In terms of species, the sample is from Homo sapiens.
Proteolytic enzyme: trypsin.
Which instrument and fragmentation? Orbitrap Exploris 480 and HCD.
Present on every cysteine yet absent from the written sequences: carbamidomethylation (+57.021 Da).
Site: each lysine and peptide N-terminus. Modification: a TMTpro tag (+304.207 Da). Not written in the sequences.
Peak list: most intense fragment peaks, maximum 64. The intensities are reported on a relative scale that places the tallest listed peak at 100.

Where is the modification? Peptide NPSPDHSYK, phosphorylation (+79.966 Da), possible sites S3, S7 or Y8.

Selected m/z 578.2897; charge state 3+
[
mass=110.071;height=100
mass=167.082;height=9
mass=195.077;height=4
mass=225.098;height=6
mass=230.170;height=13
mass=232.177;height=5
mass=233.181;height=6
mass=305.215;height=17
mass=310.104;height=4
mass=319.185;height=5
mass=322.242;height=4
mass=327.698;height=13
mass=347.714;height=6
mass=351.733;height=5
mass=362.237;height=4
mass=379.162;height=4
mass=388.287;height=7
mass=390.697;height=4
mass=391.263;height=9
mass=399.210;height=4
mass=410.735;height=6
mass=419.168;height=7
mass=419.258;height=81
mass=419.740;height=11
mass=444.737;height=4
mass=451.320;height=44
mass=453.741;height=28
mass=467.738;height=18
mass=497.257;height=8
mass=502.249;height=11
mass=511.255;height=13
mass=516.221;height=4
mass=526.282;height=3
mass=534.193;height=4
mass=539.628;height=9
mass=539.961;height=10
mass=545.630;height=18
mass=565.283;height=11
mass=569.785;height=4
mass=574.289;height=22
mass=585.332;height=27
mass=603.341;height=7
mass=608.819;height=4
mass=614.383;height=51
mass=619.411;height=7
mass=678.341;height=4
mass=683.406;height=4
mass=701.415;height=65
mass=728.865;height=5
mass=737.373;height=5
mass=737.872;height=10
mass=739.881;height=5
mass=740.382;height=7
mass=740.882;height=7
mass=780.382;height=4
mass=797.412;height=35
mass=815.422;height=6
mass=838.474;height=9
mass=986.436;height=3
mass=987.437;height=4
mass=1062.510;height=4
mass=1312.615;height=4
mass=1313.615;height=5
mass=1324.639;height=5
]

Position of the modification: S3. Written out: NPS(ph)PDHSYK. It is S3, and not S7, that fits y4++ at 419.740, y3 at 701.415 and y4 at 838.474. Ion evidence (y4++ at 419.740, y2 at 614.383 and y3 at 701.415) fits S3, not Y8.

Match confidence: firm, 99%
Interpreted peaks: 110.071 is Imm-H, 225.098 is internal-HS, 305.215 is whole tag, 391.263 is a1, 410.735 is y4-H2O++, 419.258 is b1, 419.740 is y4++, 451.320 is y1, 467.738 is b6-H3PO4++, 511.255 is b7-H3PO4++, 545.630 is precursor-H3PO4+++, 585.332 is b3-H3PO4, 608.819 is y8-H3PO4++, 614.383 is y2, 683.406 is y3-H2O, 701.415 is y3, 797.412 is b5-H3PO4, 838.474 is y4